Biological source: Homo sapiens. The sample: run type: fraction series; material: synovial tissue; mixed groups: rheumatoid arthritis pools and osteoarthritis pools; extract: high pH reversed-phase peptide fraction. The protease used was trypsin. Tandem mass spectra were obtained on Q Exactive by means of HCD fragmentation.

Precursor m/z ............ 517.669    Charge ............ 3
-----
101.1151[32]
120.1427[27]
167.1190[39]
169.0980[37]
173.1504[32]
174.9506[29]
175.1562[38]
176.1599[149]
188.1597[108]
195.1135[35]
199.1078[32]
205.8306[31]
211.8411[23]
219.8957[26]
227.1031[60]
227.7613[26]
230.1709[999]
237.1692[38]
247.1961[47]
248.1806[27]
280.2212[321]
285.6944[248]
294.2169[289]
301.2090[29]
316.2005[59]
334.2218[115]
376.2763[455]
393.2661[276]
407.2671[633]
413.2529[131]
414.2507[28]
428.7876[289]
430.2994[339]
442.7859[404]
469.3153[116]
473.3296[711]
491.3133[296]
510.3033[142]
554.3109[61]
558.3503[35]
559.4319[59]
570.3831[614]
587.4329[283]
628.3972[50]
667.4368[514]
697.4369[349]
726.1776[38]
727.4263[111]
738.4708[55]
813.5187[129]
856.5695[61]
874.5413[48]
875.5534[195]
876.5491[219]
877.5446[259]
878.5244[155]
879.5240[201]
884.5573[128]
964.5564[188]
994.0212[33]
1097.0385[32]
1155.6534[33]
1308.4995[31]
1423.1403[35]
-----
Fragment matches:
m/z 167.1190: int PP-CO
m/z 169.0980: int AP
m/z 195.1135: int PP
m/z 199.1078: int PE-CO
m/z 227.1031: int PE
m/z 230.1709: intact tag
m/z 237.1692: y2²⁺
m/z 285.6944: y3²⁺
m/z 294.2169: b1²⁺
m/z 334.2218: y4²⁺
m/z 376.2763: y1
m/z 407.2671: b3²⁺
m/z 442.7859: b4²⁺
m/z 473.3296: y2
m/z 491.3133: b5²⁺
m/z 559.4319: a1
m/z 570.3831: y3
m/z 587.4329: b1
m/z 667.4368: y4
m/z 738.4708: y5
m/z 813.5187: b3
m/z 856.5695: a4
m/z 884.5573: b4
m/z 964.5564: y7
Best match: (+229.16)-K(+229.16)PEAPPPK(+229.16)
Probability: 0.99
Modifications: a TMT 6/10/11-plex tag on the N-terminus, a TMT 6/10/11-plex tag on K1 and a TMT 6/10/11-plex tag on K8
Theoretical neutral mass: 1549.9800 Da
Intensity explained: 60%
Bond coverage: 6 of 7
Protein: Titin (TTN, Q8WZ42)
Neutral mass: 1549.985 Da
Order taken from the database: P2-E3